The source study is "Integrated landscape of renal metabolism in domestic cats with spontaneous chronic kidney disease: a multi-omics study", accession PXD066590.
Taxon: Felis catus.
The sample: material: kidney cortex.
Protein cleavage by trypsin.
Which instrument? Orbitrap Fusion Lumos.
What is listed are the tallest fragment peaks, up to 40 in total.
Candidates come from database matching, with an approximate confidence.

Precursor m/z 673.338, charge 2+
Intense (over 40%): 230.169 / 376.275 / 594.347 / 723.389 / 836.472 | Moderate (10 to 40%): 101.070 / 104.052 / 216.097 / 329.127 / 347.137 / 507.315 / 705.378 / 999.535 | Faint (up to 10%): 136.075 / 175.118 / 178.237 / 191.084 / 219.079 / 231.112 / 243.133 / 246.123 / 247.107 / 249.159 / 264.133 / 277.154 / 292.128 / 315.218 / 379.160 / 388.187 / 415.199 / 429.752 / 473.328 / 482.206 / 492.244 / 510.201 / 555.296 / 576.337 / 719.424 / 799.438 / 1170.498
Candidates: {"MSQYLESMK(+229.16)": "near certain"}
Mods: a TMT 6/10/11-plex tag on K9; Chemical formula: C55[13C]4H97N12[15N]O18S2; Bond coverage: 7 of 8; Precursor neutral mass: 1344.661 Da
Interpreted peaks:
imm. Q: 101.070
imm. M: 104.052
imm. Y: 136.075
a2: 191.084
int SQ: 216.097
b2: 219.079
tag ion: 230.169
int LE: 243.133
int YL-CO: 249.159
int QY-CO: 264.133
int YL: 277.154
int QY: 292.128
b3-H2O: 329.127
b3: 347.137
y1: 376.275
int SQY: 379.160
a4: 482.206
int SQYL: 492.244
y2: 507.315
b4: 510.201
y7-H2O 2+: 555.296
y3-H2O: 576.337
y3: 594.347
y4-H2O: 705.378
y4: 723.389
y5: 836.472
y6: 999.535